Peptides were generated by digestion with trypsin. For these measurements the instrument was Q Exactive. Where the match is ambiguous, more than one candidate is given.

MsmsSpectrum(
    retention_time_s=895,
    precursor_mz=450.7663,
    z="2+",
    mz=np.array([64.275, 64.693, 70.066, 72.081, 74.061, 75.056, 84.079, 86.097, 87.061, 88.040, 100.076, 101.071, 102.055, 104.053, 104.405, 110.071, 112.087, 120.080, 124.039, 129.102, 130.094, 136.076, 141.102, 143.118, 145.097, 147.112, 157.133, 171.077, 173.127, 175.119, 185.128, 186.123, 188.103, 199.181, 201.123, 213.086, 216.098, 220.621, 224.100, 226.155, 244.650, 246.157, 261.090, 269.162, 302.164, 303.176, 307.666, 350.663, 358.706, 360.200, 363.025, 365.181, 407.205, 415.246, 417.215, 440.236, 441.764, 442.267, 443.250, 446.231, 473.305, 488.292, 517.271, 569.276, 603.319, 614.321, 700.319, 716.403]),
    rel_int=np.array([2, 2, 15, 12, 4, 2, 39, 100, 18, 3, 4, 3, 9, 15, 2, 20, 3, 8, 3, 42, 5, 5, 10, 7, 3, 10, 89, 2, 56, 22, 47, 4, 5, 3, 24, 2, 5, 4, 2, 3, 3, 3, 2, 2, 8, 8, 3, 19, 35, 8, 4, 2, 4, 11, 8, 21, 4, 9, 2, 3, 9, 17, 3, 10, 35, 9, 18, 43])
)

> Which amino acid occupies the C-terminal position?
R, arginine.

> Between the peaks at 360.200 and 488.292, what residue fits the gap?
Gap: 128.092 | Match: lysine (K) | Residue mass: 128.095

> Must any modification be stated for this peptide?
None to report.

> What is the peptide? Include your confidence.
AIIDKNAR
Probability: 0.99
Could also be: nothing close

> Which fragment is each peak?
y1 175.119; y2 246.157; y3 360.200; y4 488.292; y4^2 244.650; y5 603.319; y5^2 302.164; y6 716.403; y6^2 358.706; y7^2 415.246; b2 185.128; a2 157.133; p-18^2 441.764; imm L/I 86.097; imm D 88.040; imm R-17 112.087
Probably mixed in: SLMEHGAR, 2+, precursor 450.72. Ions: b2 201.123; y3 303.176; y4 440.236; y5 569.276; y6 700.319